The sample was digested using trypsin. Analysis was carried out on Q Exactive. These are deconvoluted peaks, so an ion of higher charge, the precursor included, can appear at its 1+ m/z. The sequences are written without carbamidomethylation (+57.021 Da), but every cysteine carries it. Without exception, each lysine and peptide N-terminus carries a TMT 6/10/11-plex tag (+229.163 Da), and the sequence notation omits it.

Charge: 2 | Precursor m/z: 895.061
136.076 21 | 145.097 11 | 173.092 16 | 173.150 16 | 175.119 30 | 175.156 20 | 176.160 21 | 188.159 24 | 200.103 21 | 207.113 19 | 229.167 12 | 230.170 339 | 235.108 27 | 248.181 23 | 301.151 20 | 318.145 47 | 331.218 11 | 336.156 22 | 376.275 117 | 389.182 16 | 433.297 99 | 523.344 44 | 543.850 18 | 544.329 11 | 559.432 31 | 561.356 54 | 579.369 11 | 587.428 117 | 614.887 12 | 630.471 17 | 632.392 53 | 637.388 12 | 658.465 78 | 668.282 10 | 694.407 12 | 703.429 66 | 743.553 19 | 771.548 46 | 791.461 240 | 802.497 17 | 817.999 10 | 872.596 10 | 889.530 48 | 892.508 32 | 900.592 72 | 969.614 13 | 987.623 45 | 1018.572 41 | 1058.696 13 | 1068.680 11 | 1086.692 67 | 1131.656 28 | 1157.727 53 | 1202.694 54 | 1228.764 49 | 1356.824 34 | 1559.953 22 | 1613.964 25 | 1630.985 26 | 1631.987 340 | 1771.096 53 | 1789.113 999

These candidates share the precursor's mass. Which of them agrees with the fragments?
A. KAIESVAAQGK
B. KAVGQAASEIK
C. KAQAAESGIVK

A: KAIESVAAQGK.

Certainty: 0.99
Fragment matches: 1789.113 -> parent, 230.170 -> whole tag, 376.275 -> y1, 587.428 -> b1, 433.297 -> y2, 658.465 -> b2, 900.592 -> b4, 1086.692 -> b6, 703.429 -> y5, 561.356 -> y3, 1202.694 -> y10, 1157.727 -> b7, 632.392 -> y4, 1228.764 -> b8, 889.530 -> y7, 771.548 -> b3, 987.623 -> b5, 1018.572 -> y8, 1356.824 -> b9, 559.432 -> a1, 1131.656 -> y9, 743.553 -> a3, 543.850 -> b6(2+), 802.497 -> y6, 630.471 -> a2, 969.614 -> b5-18, 1058.696 -> a6, 614.887 -> b8(2+), 544.329 -> y3-17, 1068.680 -> b6-18, 579.369 -> b7(2+), 872.596 -> a4